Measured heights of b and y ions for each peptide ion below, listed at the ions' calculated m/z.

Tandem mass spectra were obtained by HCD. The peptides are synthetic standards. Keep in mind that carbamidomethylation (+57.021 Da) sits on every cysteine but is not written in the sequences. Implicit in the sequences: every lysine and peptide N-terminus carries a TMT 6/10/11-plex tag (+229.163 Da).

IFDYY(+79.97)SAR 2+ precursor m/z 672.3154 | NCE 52
(175.119,100) [y1] (246.156,19) [y2] (333.188,13) [y3]
(343.254,48) [b1] (490.323,16) [b2] (576.218,3) [y4]
(605.350,80) [b3] (739.281,9) [y5] (768.413,6) [b4]
(854.308,1) [y6]

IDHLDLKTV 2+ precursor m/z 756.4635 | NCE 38
(110.071,3) [immonium H] (343.254,23) [b1] (412.229,3) [b5^2+]
(458.281,100) [b2] (527.827,3) [y7^2+] (576.392,19) [y3]
(595.340,29) [b3] (647.400,20) [b7^2+] (689.476,45) [y4]
(697.924,7) [b8^2+] (708.424,15) [b4] (804.503,26) [y5]
(823.451,49) [b5] (917.587,16) [y6] (936.535,10) [b6]
(1054.646,32) [y7] (1169.673,14) [y8]

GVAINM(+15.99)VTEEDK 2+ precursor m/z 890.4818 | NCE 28
(287.192,11) [b1] (376.276,100) [y1] (386.260,34) [b2]
(457.297,44) [b3] (491.303,19) [y2] (570.381,38) [b4]
(620.345,18) [y3] (684.424,20) [b5] (697.855,2) [y10^2+]
(749.388,11) [y4] (831.460,7) [b6] (850.436,37) [y5]
(930.528,8) [b7] (949.504,10) [y6] (1031.576,3) [b8]
(1160.618,4) [b9] (1210.582,8) [y8] (1289.661,4) [b10]
(1323.666,4) [y9] (1394.703,4) [y10] (1404.688,9) [b11]

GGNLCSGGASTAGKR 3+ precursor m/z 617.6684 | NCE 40
(175.119,43) [y1] (287.192,11) [b1] (330.721,8) [y4^2+]
(344.213,10) [b2] (381.245,8) [y5^2+] (424.761,7) [y6^2+]
(458.256,100) [b3] (460.280,5) [y7^2+] (488.790,6) [y8^2+]
(517.301,9) [y9^2+] (532.377,2) [y2] (560.817,13) [y10^2+]
(571.340,69) [b4] (589.398,7) [y3] (640.833,17) [y11^2+]
(660.435,8) [y4] (697.375,10) [y12^2+] (731.371,30) [b5]
(754.396,5) [y13^2+] (761.483,8) [y5] (782.907,7) [y14^2+]
(818.403,13) [b6] (875.424,10) [b7] (919.552,6) [y7]
(932.446,25) [b8] (976.574,9) [y8] (1003.483,11) [b9]
(1033.595,20) [y9] (1090.515,5) [b10] (1120.627,29) [y10]
(1262.600,4) [b12] (1280.658,18) [y11] (1319.621,2) [b13]
(1393.742,3) [y12]

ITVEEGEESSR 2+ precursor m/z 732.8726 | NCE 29
(175.119,23) [y1] (262.151,3) [y2] (343.254,76) [b1]
(349.183,32) [y3] (444.302,18) [b2] (478.226,41) [y4]
(543.370,24) [b3] (664.290,48) [y6] (672.413,39) [b4]
(793.332,31) [y7] (801.456,50) [b5] (858.477,13) [b6]
(922.375,36) [y8] (987.520,57) [b7] (1021.443,20) [y9]
(1116.562,45) [b8] (1122.491,100) [y10] (1203.594,6) [b9]
(1290.626,15) [b10]

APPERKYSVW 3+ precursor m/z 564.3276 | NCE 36
(205.097,17) [y1] (301.207,64) [b1] (304.166,4) [y2]
(390.732,6) [b5^2+] (398.260,9) [b2] (534.314,21) [y6^2+]
(598.835,2) [y7^2+] (624.355,15) [b4] (647.361,7) [y8^2+]
(650.893,5) [b7^2+] (694.409,5) [b8^2+] (695.888,100) [y9^2+]
(743.943,4) [b9^2+] (780.457,3) [b5] (911.519,7) [y5]
(1293.715,3) [y8] (1390.768,2) [y9]